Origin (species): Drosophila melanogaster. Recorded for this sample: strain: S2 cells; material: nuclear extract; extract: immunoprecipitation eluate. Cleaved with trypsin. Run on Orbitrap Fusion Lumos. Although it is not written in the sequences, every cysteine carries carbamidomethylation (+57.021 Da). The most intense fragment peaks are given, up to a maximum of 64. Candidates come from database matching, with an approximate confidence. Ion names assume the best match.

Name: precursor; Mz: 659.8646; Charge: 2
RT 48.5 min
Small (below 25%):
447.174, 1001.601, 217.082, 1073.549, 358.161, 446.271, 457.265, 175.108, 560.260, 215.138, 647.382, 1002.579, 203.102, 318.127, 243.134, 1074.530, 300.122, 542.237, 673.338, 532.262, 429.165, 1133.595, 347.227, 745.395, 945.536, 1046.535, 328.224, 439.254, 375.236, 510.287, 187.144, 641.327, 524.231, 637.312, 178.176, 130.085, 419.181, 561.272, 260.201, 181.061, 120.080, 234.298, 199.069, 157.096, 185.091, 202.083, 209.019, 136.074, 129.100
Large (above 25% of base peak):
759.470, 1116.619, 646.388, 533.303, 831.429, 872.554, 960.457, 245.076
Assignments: 175.108: a(2); 185.091: b(2)-H2O; 199.069: int. TD-H2O; 203.102: b(2); 215.138: int. EI-CO; 217.082: int. TD; 243.134: int. EI; 245.076: int. DE; 300.122: b(3)-H2O; 318.127: b(3); 358.161: int. DEI; 375.236: y(3); 429.165: b(4)-H2O; 446.271: y(4); 447.174: b(4); 532.262: a(5); 533.303: y(5); 560.260: b(5); 646.388: y(6); 673.338: b(6); 759.470: y(7); 872.554: y(8); 1001.601: y(9); 1116.619: y(10)
Ranked matches:
- TTDEILLSATVR [confident, 99%]
Modifications: none
Calculated mass: 1317.7140 Da
Matched intensity: 70%
Bonds covered: 8 of 11
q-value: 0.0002
Precursor neutral mass: 1317.715 Da
Order taken from the database: T10-R12